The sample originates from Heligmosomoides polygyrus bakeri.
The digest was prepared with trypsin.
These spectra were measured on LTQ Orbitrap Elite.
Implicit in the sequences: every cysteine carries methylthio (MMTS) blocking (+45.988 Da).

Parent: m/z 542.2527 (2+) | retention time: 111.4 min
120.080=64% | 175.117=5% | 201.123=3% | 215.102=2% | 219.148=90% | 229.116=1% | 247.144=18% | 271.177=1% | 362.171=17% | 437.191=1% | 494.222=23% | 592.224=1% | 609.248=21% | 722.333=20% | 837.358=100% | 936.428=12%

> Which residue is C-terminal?
Arginine [R].

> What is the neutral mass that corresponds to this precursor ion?
Taking the proton mass 1.00728 off the m/z and then multiplying by 2 gives 1082.491 Da.

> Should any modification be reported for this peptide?
Modifications to report: none.

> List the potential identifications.
1. FVDLVGCER - 99%

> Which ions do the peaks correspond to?
837.358 -> y7 | 219.148 -> a2 | 120.080 -> immonium F | 609.248 -> y5 | 722.333 -> y6 | 247.144 -> b2 | 362.171 -> b3 | 936.428 -> y8 | 175.117 -> y1 | 201.123 -> int. DL-CO | 215.102 -> int. VD | 229.116 -> int. DL | 592.224 -> y5-NH3

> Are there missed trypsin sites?
No, none.

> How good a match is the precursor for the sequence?
Compared with the calculated m/z (542.2517), the error amounts to +1.8 ppm.

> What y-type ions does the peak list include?
y1, y5, y6, y7 and y8.